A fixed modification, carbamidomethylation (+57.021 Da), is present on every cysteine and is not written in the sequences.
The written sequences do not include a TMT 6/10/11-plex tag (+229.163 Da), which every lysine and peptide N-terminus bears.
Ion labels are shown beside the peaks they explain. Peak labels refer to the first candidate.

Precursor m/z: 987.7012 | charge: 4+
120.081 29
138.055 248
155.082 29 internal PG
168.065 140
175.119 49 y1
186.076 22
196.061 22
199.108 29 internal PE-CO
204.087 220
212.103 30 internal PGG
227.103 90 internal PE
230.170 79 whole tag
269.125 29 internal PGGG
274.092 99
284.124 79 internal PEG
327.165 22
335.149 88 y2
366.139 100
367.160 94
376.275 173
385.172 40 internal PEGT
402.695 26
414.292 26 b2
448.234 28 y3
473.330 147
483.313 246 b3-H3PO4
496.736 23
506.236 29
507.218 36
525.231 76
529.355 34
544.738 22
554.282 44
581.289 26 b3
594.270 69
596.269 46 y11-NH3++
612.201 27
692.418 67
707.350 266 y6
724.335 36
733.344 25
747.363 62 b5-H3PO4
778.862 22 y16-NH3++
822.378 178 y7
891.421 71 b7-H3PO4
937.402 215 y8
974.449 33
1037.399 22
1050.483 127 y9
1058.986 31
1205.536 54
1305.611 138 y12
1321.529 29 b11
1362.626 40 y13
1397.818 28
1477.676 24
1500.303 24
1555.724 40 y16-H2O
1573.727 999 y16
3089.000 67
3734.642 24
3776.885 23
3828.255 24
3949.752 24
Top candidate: LAS[+79.9663]PS[+79.9663]GSTSSGLEVVAPEGTSAPGGGPGTLDDSATICR, good, 85%
Modifications: phosphorylation on S3 and phosphorylation on S5
Elemental formula: C154[13C]4H262N43[15N]O67P2S
Calculated mass: 3946.7747 Da
Bond coverage: 13 of 37
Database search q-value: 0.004
From protein: Transcription intermediary factor 1-beta (TRIM28, Q13263)
Position in protein: 592-629
Observed mass: 3946.776 Da
Residues whose order the peaks leave open: L1-A2, P4-G11, L12-A22, P23-G25, P27-T29, S33-T35

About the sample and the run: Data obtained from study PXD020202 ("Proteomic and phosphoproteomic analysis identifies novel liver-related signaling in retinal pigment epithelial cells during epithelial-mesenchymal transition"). The sample originates from Homo sapiens. The study examines early signaling and protein abundance changes during epithelial-mesenchymal transition of human induced pluripotent stem cell-derived retinal pigment epithelium monolayers. EMT was induced by enzymatic dissociation or by co-treatment with TGF-beta and TNF-alpha, and the proteome and phosphoproteome were measured at 1 hour and 12 hours. Ten samples were multiplexed with TMT 10-plex. Recorded for this sample: strain: hiPSC-derived retinal pigment epithelium (from IMR-90 fibroblast iPSCs); material: cells. The proteins were cleaved with trypsin. MS instrument: Q Exactive. The peak lists were processed by MaxQuant, which moves fragments of known charge to their 1+ m/z.